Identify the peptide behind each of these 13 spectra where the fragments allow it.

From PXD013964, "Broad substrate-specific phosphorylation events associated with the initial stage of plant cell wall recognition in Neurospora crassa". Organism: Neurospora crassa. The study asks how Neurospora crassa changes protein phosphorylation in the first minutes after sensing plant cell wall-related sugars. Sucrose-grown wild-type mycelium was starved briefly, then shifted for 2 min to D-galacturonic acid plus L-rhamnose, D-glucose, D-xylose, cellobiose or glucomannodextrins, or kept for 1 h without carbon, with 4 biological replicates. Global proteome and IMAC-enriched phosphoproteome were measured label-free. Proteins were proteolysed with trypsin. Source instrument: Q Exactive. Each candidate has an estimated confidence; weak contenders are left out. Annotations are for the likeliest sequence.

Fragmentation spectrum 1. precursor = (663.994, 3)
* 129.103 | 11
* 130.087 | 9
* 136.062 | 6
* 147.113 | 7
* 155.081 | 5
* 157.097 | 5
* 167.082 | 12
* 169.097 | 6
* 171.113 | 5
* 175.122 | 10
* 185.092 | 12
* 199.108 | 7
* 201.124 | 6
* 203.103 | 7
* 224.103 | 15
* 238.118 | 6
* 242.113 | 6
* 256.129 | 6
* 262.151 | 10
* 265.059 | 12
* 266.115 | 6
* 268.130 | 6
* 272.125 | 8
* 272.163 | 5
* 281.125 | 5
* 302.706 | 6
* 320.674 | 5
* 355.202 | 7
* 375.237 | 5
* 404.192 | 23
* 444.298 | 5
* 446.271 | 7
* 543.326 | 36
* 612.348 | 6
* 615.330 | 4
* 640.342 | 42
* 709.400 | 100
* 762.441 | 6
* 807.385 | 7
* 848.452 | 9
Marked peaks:
- GP internal, 155.081
- PA internal, 169.097
- GL internal, 171.113
- y1, 175.122
- b2-H2O, 185.092
- SI internal, 201.124
- b2, 203.103
- PGS-H2O internal, 224.103
- SPA-H2O internal, 238.118
- PGS internal, 242.113
- SPA internal, 256.129
- y2, 262.151
- PS[+79.9663] internal, 265.059
- b3-H2O, 272.125
- y5++, 272.163
- y7-H3PO4++, 355.202
- y3, 375.237
- y7++, 404.192
- y4, 446.271
- y5, 543.326
- y6-H3PO4, 612.348
- y7-H3PO4, 709.400
- y7, 807.385
Best hit: TTSPASGLGGPGSIPS[+79.9663]PAISR, probability 90%
PTMs: phosphorylation on S16
Formula: C81H137N24O32P
Calculated mass: 1988.9568 Da
Protein: UBA/TS-N domain-containing protein (NCU03622, Q1K7R1)
Protein's organism: Neurospora crassa

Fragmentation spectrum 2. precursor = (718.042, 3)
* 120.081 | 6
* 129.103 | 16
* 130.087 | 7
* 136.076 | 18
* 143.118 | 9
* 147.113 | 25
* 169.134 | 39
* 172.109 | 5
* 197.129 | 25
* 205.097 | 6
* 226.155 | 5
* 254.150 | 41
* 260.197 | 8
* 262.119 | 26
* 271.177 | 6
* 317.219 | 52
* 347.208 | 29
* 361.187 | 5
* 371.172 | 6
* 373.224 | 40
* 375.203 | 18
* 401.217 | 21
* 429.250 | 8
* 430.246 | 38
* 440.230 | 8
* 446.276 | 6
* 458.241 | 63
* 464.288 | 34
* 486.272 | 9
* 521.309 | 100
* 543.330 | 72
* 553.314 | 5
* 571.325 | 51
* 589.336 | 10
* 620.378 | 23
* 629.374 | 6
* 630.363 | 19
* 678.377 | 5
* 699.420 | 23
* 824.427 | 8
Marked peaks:
- imm(Y), 136.076
- y6, 629.374
- y13++, 678.377
- y15++, 824.427
Best hit: LDYLYESRPTAVDLGNAVR, probability 60%; or DM[+15.9949]RVFGWGLSLERPTMIK, probability 15%

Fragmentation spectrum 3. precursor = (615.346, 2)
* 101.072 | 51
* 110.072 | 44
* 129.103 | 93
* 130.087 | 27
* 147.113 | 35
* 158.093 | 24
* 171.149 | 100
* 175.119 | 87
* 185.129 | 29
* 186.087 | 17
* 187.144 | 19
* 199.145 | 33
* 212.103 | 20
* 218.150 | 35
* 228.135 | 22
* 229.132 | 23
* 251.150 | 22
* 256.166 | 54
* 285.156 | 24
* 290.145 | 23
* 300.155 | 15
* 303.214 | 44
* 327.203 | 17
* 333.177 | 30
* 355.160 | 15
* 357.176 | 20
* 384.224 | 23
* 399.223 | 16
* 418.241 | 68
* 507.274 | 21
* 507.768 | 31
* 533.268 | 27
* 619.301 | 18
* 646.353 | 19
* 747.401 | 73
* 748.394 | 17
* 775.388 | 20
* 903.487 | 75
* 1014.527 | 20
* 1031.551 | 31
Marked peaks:
- imm(Q), 101.072
- y1-H2O, 129.103
- y1-NH3, 130.087
- y1, 147.113
- QG-CO internal, 158.093
- a2, 171.149
- QG internal, 186.087
- b2, 199.145
- VQ internal, 228.135
- VQG internal, 285.156
- y2, 303.214
- b3, 327.203
- b4, 384.224
- y3, 418.241
- y9-H2O++, 507.274
- y9-NH3++, 507.768
- y4, 533.268
- y5, 646.353
- y6, 747.401
- y8, 903.487
- y9-NH3, 1014.527
- y9, 1031.551
Best hit: VVQGVTIDDRK, probability 99%
PTMs: none
Formula: C52H92N16O18
Calculated mass: 1228.6776 Da
Protein: FK506-binding protein 4 (fkr-4, Q7SCN0)
Protein's organism: Neurospora crassa

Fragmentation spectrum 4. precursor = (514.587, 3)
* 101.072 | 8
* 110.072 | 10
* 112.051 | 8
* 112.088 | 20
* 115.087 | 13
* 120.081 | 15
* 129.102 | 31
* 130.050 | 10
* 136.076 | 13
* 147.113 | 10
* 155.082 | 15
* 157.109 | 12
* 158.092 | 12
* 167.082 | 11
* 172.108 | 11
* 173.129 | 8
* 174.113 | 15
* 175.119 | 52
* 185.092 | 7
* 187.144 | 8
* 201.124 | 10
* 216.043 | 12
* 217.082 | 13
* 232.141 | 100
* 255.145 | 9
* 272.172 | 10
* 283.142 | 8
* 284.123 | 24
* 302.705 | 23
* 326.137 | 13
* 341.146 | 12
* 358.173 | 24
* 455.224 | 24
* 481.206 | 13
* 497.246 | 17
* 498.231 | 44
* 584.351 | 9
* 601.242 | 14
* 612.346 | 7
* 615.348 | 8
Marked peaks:
- imm(R-NH3), 112.088
- imm(Y), 136.076
- y1-H2O, 157.109
- b3++, 158.092
- y1, 175.119
- imm(Y(ph)), 216.043
- y2-NH3, 255.145
- y2, 272.172
- a6, 584.351
- b6, 612.346
Best hit: ASRPTVLY[+79.9663]SNTPR, probability 45%; or ASRPTVLYS[+79.9663]NTPR, probability 35%; or ASRPTVLYSNT[+79.9663]PR, probability 5%
Protein: DUF8035 domain-containing protein (NCU08334, Q7SGS8)
Protein's organism: Neurospora crassa

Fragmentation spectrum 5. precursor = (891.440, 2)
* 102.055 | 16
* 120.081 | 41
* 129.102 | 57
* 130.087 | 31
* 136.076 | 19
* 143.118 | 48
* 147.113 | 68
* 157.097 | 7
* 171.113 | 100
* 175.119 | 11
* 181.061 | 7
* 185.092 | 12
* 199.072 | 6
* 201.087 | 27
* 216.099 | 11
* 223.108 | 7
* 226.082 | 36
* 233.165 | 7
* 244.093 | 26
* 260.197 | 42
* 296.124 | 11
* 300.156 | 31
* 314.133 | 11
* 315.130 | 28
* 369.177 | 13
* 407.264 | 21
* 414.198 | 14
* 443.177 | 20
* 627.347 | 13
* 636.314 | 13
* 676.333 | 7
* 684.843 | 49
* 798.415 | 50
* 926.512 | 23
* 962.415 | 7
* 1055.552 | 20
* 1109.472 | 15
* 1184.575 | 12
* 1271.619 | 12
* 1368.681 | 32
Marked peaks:
- imm(E), 102.055
- imm(F), 120.081
- y1-H2O, 129.102
- y1-NH3, 130.087
- imm(Y), 136.076
- a2, 143.118
- y1, 147.113
- PS-CO internal, 157.097
- b2, 171.113
- PS internal, 185.092
- AE internal, 201.087
- EN-CO internal, 216.099
- EN-H2O internal, 226.082
- EN internal, 244.093
- y2, 260.197
- PSE-H2O internal, 296.124
- b3, 300.156
- PSE internal, 314.133
- AEN internal, 315.130
- y3, 407.264
- b4, 414.198
- PSEE internal, 443.177
- y5, 627.347
- y11++, 636.314
- y12-NH3++, 676.333
- y12++, 684.843
- y7, 798.415
- y8, 926.512
- y9, 1055.552
- y11, 1271.619
- y12, 1368.681
Best hit: VAENPSEEKGNGYFIK, probability 99%
PTMs: none
Formula: C79H120N20O27
Calculated mass: 1780.8632 Da
Protein: phenylalanine--tRNA ligase (NCU08888, Q1K6A2)
Protein's organism: Neurospora crassa

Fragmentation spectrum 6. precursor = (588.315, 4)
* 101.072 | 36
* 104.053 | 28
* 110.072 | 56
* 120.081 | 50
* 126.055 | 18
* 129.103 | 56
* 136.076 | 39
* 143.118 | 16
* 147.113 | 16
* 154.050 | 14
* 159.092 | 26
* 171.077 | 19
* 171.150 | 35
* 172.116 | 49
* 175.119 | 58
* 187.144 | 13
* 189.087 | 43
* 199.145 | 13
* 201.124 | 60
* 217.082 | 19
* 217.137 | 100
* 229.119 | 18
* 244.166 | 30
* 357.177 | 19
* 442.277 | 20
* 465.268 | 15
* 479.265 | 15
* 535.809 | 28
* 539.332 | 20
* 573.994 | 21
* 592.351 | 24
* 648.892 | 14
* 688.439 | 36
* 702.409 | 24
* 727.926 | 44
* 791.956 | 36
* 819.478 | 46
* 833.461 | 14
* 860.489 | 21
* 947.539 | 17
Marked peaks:
- imm(Q), 101.072
- imm(H), 110.072
- imm(W), 159.092
- y1, 175.119
- a2, 189.087
- b2, 217.082
- y8++, 479.265
- y9++, 535.809
- y15+++, 573.994
- y10++, 592.351
- y11++, 648.892
- y13++, 727.926
- y14++, 791.956
- y15++, 860.489
Best hit: SEDWLHQSALLLQARPQTTR, probability 90%
PTMs: none
Formula: C102H164N32O32
Calculated mass: 2349.2189 Da
Protein: SRP9 domain-containing protein (NCU07886, Q7SB07)
Protein's organism: Neurospora crassa

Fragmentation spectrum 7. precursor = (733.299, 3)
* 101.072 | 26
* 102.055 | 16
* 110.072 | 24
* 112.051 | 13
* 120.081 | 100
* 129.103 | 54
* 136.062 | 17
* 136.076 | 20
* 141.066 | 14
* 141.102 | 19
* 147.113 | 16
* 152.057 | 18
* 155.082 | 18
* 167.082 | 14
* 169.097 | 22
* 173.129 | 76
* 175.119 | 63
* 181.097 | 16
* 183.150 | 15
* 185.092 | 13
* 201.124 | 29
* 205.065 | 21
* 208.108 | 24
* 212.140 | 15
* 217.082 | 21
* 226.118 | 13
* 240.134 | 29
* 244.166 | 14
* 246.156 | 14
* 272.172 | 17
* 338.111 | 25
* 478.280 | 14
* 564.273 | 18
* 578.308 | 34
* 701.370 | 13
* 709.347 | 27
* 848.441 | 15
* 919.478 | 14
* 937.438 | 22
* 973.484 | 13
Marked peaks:
- imm(Q), 101.072
- imm(F), 120.081
- b2-CH4SO, 141.066
- y1, 175.119
- b2, 205.065
- y2, 246.156
- y5, 578.308
- y6, 709.347
- y8, 937.438
Best hit: M[+15.9949]GNIDGSFQQS[+79.9663]PMMGFQAR, probability 85%
PTMs: oxidation on M1 and phosphorylation on S11
Formula: C88H137N26O32PS3
Calculated mass: 2196.8792 Da
Protein: CP2 transcription factor (csp-2, V5IKI9)
Protein's organism: Neurospora crassa

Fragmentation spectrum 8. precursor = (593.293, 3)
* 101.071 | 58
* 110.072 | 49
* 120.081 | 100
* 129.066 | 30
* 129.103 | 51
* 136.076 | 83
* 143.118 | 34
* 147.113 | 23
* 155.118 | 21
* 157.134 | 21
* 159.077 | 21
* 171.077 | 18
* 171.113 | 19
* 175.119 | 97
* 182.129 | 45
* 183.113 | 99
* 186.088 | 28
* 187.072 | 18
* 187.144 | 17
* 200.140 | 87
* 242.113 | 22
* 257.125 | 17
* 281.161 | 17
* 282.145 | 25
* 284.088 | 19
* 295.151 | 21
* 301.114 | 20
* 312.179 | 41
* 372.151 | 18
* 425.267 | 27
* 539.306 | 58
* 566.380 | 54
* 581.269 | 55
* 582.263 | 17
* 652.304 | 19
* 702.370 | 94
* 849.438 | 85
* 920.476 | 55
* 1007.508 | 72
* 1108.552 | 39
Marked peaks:
- a1, 101.071
- imm(H), 110.072
- imm(F), 120.081
- AG internal, 129.066
- imm(Y), 136.076
- VA-CO internal, 143.118
- SA internal, 159.077
- VA internal, 171.113
- y1, 175.119
- GQ internal, 186.088
- DA internal, 187.072
- a2, 200.140
- AGQ internal, 257.125
- b3-H2O, 281.161
- b3-NH3, 282.145
- y2-NH3, 295.151
- GQD internal, 301.114
- y2, 312.179
- AGQD internal, 372.151
- y3, 425.267
- y4, 539.306
- b6-H2O, 581.269
- b7-H2O, 652.304
- y5, 702.370
- y6, 849.438
- y7, 920.476
- y8, 1007.508
- y9, 1108.552
Best hit: QVAGQDATSAFYNLHR, probability 99%
PTMs: none
Formula: C77H116N24O25
Calculated mass: 1776.8543 Da
Protein: Acyl-CoA dehydrogenase (acd-2, Q1K6J3)
Protein's organism: Neurospora crassa

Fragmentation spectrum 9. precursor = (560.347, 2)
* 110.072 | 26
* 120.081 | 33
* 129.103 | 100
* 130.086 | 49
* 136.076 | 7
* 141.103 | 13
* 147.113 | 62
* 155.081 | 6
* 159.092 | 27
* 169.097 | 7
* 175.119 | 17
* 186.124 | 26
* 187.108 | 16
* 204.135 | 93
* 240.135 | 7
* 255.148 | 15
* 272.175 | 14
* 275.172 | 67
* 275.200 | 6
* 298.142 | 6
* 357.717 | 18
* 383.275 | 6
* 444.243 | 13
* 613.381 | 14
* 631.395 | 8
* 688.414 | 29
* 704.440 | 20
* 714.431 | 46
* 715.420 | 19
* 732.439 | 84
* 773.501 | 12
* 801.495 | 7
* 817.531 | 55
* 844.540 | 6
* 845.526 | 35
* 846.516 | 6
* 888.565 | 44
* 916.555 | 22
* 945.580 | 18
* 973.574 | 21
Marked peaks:
- imm(F), 120.081
- y1-H2O, 129.103
- y1-NH3, 130.086
- y1, 147.113
- y2-H2O, 186.124
- y2-NH3, 187.108
- y2, 204.135
- y3, 275.172
- b6-H2O++, 357.717
- b3, 383.275
- b5-H2O, 613.381
- b5, 631.395
- b6-H2O, 714.431
- b6-NH3, 715.420
- b6, 732.439
- a7, 817.531
- b7, 845.526
- a8, 888.565
- b8, 916.555
- y9-H2O, 945.580
- b9, 973.574
Best hit: RLIFTTIAGK, probability 99%
PTMs: none
Formula: C52H90N14O13
Calculated mass: 1118.6812 Da
Protein: 26S proteasome regulatory subunit 6B homolog (rpt-3, Q7RVB2)
Protein's organism: Neurospora crassa

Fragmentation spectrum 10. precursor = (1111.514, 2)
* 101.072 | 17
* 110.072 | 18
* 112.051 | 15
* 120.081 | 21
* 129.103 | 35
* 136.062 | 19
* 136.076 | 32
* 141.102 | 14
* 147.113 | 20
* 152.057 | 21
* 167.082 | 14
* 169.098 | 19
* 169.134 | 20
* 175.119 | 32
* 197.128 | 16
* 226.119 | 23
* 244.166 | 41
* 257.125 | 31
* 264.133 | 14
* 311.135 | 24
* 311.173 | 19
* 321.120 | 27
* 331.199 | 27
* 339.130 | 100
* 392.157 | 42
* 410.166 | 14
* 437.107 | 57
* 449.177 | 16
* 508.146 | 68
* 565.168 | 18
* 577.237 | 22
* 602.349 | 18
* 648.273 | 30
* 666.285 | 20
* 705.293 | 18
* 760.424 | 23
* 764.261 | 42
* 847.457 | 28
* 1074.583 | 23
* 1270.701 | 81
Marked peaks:
- imm(Q), 101.072
- y1-H2O, 129.103
- y1, 147.113
- PV-CO internal, 169.134
- PV internal, 197.128
- y2, 244.166
- AGQ internal, 257.125
- PVN internal, 311.173
- y3, 331.199
- b4-H3PO4, 339.130
- b5-H3PO4, 410.166
- b4, 437.107
- b5, 508.146
- b6, 565.168
- y6, 602.349
- b8-H3PO4, 666.285
- y8, 760.424
- b8, 764.261
- y9, 847.457
- y11, 1074.583
- y13, 1270.701
Best hit: [-17.0265]-QSS[+79.9663]AAGQAGMPVNLSGTGLTSPK, probability 55%; or [-17.0265]-QS[+79.9663]SAAGQAGMPVNLSGTGLTSPK, probability 45%
Protein: Cullin binding protein CanA (NCU08875, V5IKW9)
Protein's organism: Neurospora crassa

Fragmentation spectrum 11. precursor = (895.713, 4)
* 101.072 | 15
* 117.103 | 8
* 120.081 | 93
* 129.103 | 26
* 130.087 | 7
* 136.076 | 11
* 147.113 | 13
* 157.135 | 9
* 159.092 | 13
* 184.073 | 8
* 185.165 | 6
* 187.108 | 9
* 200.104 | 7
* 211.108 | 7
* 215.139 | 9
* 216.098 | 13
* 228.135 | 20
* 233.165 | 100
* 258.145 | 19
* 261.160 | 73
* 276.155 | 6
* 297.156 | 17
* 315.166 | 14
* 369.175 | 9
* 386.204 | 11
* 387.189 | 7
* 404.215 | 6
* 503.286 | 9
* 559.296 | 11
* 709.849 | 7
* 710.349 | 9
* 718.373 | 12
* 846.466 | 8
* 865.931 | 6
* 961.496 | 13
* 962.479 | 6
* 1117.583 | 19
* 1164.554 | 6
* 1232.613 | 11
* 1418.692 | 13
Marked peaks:
- imm(Q), 101.072
- imm(F), 120.081
- y1-H2O, 129.103
- y1-NH3, 130.087
- y1, 147.113
- imm(W), 159.092
- SV internal, 187.108
- AQ internal, 200.104
- IT internal, 215.139
- QS internal, 216.098
- VQ internal, 228.135
- a2, 233.165
- y2-H2O, 258.145
- b2, 261.160
- y2, 276.155
- VQS-H2O internal, 297.156
- VQS internal, 315.166
- y3-H2O, 386.204
- y3-NH3, 387.189
- y3, 404.215
- y4, 503.286
- y10++, 559.296
- y12++, 709.849
- y12++ isotope, 710.349
- y6, 718.373
- y7, 846.466
- y15++, 865.931
- y8, 961.496
- y10, 1117.583
- y11, 1232.613
- y12, 1418.692
Best hit: FLVQSVAITGDKEFTNVAQIWDGVDKSQVQEK, probability 90%
PTMs: none
Formula: C160H251N41O52
Calculated mass: 3578.8257 Da
Protein: MSP domain-containing protein (NCU08956, Q1K6L0)
Protein's organism: Neurospora crassa

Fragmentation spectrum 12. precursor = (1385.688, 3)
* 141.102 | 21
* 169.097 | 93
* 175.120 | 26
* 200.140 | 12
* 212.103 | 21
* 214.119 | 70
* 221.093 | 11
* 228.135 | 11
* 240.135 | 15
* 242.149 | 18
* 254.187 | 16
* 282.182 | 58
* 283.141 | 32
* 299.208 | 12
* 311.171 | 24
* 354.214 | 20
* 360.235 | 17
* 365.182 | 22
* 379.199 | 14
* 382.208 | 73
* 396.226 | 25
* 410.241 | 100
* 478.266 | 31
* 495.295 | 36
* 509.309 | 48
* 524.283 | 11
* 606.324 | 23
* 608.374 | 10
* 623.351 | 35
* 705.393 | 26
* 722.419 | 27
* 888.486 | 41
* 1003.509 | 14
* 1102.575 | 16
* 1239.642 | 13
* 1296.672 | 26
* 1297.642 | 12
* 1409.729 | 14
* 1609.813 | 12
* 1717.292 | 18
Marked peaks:
- PA-CO internal, 141.102
- PA internal, 169.097
- y1, 175.120
- QV-CO internal, 200.140
- NP internal, 212.103
- b2, 214.119
- QV internal, 228.135
- IQ internal, 242.149
- PAI internal, 282.182
- NPA internal, 283.141
- b3, 311.171
- a4, 354.214
- y3, 360.235
- b4-NH3, 365.182
- b4, 382.208
- NPAI internal, 396.226
- PAIQ internal, 410.241
- b5-NH3, 478.266
- b5, 495.295
- PAIQV internal, 509.309
- b6-NH3, 606.324
- b6, 623.351
- b7-NH3, 705.393
- b7, 722.419
- y8, 888.486
- y9, 1003.509
- y10, 1102.575
- y11, 1239.642
- y12, 1296.672
- y13, 1409.729
- y32++, 1717.292
Best hit: VNPAIQVPTLC[+57.0215]GNMYC[+57.0215]GSVWGGLASIIGHVDSAQLEGKR, probability 90%
PTMs: carbamidomethylation on C11 and carbamidomethylation on C16
Formula: C180H288N52O55S3
Calculated mass: 4154.0500 Da
Protein: Hydroxymethylglutaryl-CoA synthase (NCU03922, Q1K5Z3)
Protein's organism: Neurospora crassa

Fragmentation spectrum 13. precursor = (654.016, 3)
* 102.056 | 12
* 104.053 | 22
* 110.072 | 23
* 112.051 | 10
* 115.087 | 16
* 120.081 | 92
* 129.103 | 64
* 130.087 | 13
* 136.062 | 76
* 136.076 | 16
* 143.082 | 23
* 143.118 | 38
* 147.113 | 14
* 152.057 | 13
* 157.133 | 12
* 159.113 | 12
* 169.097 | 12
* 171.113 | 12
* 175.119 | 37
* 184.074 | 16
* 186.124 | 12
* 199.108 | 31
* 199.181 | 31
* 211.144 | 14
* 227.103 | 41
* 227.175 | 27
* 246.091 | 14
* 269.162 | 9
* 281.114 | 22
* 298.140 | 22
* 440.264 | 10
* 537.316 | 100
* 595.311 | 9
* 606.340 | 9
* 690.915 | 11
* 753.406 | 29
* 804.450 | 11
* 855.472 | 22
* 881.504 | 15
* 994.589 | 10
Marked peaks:
- imm(E), 102.056
- a2, 115.087
- imm(F), 120.081
- b2, 143.082
- y1, 175.119
- y5++, 269.162
- PEA internal, 298.140
- y4, 440.264
- y5, 537.316
- y6-H3PO4, 606.340
- y7-H3PO4, 753.406
- y8-H3PO4, 881.504
- y9-H3PO4, 994.589
Best hit: AALPEATTLLKFS[+79.9663]PPPAR, probability 99%
PTMs: phosphorylation on S13
Formula: C87H143N22O27P
Calculated mass: 1959.0231 Da
Protein: DUF7603 domain-containing protein (NCU02049, Q7SF29)
Protein's organism: Neurospora crassa